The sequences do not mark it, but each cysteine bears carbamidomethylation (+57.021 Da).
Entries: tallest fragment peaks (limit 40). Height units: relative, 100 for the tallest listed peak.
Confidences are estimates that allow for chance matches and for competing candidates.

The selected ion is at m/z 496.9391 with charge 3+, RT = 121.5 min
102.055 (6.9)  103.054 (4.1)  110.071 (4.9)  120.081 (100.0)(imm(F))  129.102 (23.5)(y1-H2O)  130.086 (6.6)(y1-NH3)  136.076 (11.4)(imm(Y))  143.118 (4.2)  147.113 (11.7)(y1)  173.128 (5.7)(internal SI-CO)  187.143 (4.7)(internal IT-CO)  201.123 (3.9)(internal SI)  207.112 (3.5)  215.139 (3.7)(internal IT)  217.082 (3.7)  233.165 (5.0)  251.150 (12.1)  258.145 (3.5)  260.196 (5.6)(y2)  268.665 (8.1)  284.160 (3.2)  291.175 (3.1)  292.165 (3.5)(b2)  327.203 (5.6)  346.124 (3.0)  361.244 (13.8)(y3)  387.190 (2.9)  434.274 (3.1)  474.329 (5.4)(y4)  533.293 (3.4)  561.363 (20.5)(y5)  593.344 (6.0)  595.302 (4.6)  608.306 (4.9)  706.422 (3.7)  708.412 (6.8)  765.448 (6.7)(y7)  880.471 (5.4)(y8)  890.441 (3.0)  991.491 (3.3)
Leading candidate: YKGIFN[+0.9840]GFSITLK, probability 0.98
Chemical formula: C72H109N15O19 | Calculated monoisotopic mass: 1487.8024 Da | Matched intensity: 67% | Cleavages seen: 8 of 12 | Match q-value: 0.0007 | Species: Mus musculus | Precursor neutral mass: 1487.795 Da

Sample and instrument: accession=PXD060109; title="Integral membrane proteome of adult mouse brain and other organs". The sample derives from Mus musculus. Experimental condition: genotype: wild type; material: heart; extract: integral membrane fraction (carbonate-extracted); time: adult. Enzyme used for proteolysis: trypsin.